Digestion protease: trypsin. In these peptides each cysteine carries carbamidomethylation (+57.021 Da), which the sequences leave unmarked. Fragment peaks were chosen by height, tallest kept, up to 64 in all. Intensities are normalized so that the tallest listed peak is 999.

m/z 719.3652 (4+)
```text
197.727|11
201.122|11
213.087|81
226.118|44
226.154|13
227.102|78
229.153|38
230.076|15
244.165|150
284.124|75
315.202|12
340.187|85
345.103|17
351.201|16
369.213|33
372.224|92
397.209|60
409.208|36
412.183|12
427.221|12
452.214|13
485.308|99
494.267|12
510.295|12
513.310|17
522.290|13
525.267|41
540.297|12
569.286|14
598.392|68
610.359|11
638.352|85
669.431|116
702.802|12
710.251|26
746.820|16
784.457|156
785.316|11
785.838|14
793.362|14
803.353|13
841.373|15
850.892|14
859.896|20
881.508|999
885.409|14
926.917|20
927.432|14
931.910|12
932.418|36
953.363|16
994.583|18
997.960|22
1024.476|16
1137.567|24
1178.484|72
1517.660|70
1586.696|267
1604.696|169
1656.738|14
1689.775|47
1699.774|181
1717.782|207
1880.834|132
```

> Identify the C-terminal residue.
It is lysine (K).

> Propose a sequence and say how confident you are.
1. DNDPMHKDPQPELSIYLPDAIIGAPK | 99%

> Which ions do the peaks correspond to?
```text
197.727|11 ?
201.122|11 LS internal
213.087|81 DP internal
226.118|44 PQ internal
226.154|13 y2-H2O
227.102|78 PE internal
229.153|38 ?
230.076|15 b2
244.165|150 y2
284.124|75 PDA internal
315.202|12 y3
340.187|85 PEL internal
345.103|17 b3
351.201|16 ?
369.213|33 ?
372.224|92 y4
397.209|60 LPDA internal
409.208|36 ?
412.183|12 ?
427.221|12 PELS internal
452.214|13 PQPE internal
485.308|99 y5
494.267|12 ?
510.295|12 PDAII internal
513.310|17 ?
522.290|13 ?
525.267|41 ?
540.297|12 ?
569.286|14 ?
598.392|68 y6
610.359|11 ?
638.352|85 ?
669.431|116 y7
702.802|12 b12++
710.251|26 b6
746.820|16 ?
784.457|156 y8
785.316|11 ?
785.838|14 ?
793.362|14 ?
803.353|13 ?
841.373|15 ?
850.892|14 b15-NH3++
859.896|20 ?
881.508|999 y9
885.409|14 ?
926.917|20 ?
927.432|14 ?
931.910|12 b16-H2O++
932.418|36 b16-NH3++
953.363|16 b8
994.583|18 y10
997.960|22 ?
1024.476|16 ?
1137.567|24 ?
1178.484|72 b10
1517.660|70 b13
1586.696|267 b14-H2O
1604.696|169 b14
1656.738|14 ?
1689.775|47 ?
1699.774|181 b15-H2O
1717.782|207 b15
1880.834|132 b16
```

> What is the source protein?
PH domain-containing protein (SMACR_06313, A0A8S9A2Y7), residues 343 to 368.

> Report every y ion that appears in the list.
y2, y3, y4, y5, y6, y7, y8, y9 and y10.

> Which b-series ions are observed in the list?
b2, b3, b6, b8, b10, b12, b13, b14, b15 and b16.

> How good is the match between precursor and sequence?
The deviation from the calculated m/z of 719.3640 is +1.7 ppm.